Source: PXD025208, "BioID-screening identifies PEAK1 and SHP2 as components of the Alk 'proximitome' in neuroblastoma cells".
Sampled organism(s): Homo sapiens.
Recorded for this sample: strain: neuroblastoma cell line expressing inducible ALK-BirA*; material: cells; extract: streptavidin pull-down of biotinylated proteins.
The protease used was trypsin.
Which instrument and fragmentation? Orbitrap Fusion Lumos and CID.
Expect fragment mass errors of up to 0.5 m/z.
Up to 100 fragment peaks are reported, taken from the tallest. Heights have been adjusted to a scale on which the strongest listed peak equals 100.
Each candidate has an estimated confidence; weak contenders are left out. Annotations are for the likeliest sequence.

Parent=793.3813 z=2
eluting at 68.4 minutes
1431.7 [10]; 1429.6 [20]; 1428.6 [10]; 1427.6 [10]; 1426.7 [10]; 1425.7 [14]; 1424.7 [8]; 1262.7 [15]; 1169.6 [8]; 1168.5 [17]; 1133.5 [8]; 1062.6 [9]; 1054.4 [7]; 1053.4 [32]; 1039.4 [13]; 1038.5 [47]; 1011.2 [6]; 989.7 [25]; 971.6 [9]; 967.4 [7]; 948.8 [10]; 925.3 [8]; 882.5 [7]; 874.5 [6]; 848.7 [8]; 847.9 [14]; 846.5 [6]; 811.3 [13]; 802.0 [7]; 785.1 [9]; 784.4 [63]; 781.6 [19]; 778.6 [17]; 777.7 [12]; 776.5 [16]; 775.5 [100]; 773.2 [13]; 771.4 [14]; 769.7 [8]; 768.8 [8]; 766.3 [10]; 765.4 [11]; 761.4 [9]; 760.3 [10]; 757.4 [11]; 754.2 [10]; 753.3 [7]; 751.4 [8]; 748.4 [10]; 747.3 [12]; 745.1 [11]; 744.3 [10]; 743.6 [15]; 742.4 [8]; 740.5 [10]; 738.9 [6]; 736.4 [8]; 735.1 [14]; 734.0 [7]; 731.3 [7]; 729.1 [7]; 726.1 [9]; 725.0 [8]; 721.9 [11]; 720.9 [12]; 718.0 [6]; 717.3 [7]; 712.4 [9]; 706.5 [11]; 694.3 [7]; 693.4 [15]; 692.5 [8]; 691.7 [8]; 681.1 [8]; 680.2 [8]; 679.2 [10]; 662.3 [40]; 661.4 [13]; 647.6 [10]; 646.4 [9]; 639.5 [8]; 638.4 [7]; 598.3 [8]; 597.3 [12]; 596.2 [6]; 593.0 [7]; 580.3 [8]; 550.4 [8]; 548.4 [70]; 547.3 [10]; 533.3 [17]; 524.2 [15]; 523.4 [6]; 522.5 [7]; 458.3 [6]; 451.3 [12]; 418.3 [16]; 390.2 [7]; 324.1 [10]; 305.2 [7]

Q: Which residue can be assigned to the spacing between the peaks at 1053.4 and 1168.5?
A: The gap is 115.1, which matches aspartate (D), residue mass 115.0.

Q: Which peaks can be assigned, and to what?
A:
ion	m/z
y2	324.1
y4	524.2
y7	811.3
y9	1053.4
y10	1168.5
b1	418.3
b2	533.3
b3	646.4
b4	775.5
b5	846.5
b7	1062.6
b8	1133.5
b9	1262.7
b4-H2O	757.4
a1	390.2
precursor-H2O++	784.4
b4 isotope	776.5
y9 isotope	1054.4
y10 isotope	1169.6

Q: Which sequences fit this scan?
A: (+304.21)-LDIEASEAEC(+45.99)R
Reliability: very high

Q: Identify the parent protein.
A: Microtubule-actin cross-linking factor 1, isoforms 1/2/3/4/5 (MACF1, Q9UPN3), residues 5179 to 5189.

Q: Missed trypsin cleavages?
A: No, none.

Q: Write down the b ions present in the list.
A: b1, b2, b3, b4, b5, b7, b8 and b9.